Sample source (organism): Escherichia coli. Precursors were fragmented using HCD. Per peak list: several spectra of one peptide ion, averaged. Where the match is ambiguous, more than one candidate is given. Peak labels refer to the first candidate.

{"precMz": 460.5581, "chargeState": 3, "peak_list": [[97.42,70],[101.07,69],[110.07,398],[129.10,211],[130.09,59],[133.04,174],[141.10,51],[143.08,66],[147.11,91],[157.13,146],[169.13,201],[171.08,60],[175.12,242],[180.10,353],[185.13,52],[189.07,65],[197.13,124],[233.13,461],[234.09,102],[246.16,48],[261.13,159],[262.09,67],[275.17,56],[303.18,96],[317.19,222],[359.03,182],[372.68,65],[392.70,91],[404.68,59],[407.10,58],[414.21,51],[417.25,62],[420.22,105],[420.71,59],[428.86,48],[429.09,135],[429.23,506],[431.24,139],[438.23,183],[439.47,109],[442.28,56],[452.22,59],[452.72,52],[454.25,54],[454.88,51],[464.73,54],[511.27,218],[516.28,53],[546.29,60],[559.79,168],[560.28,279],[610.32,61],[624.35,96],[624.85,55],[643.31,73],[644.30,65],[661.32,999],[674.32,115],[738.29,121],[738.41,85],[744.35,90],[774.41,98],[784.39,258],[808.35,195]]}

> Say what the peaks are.
110.07 → imm H
133.04 → a1
175.12 → y1
234.09 → a2
246.16 → y2
262.09 → b2
317.19 → y3
438.23 → y8^2+
454.25 → y4
454.88 → p-NH3^3+
511.27 → y5
516.28 → y10^2+
559.79 → y11^2+
610.32 → y12^2+
624.35 → y6
738.41 → y7

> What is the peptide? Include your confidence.
C(cam)TSGVHNIGHAAR (0.99)

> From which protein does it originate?
3-oxoacyl-[acyl-carrier-protein] synthase 2 (fabF, P0AAI5), residues 164 to 176.

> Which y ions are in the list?
y1, y2, y3, y4, y5, y6, y7, y8, y10, y11 and y12.